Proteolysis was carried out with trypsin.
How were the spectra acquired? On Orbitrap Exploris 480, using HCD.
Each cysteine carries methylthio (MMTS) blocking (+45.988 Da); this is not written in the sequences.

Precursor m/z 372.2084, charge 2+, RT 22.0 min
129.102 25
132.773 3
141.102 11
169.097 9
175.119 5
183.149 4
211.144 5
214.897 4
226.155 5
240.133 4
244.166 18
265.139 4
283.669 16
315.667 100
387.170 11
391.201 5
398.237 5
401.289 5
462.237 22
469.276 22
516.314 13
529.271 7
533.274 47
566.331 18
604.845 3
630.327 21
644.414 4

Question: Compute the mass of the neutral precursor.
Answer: That works out to 742.402 Da: (m/z − 1.00728) × 2.

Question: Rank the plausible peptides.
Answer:
1. LPAAM(ox)PK | almost certain, 99%

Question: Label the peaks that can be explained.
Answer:
y1-H2O 129.102
int PA-CO 141.102
int PA 169.097
a2 183.149
b2 211.144
y2-H2O 226.155
int PAA 240.133
y2 244.166
y6-CH4SO++ 283.669
y6++ 315.667
int PAAM(ox) 387.170
y3 391.201
y4-CH4SO 398.237
y4 462.237
y5-CH4SO 469.276
y5 533.274
y6-CH4SO 566.331
y6 630.327

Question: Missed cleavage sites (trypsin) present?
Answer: None present.

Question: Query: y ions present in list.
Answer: y2, y3, y4, y5 and y6.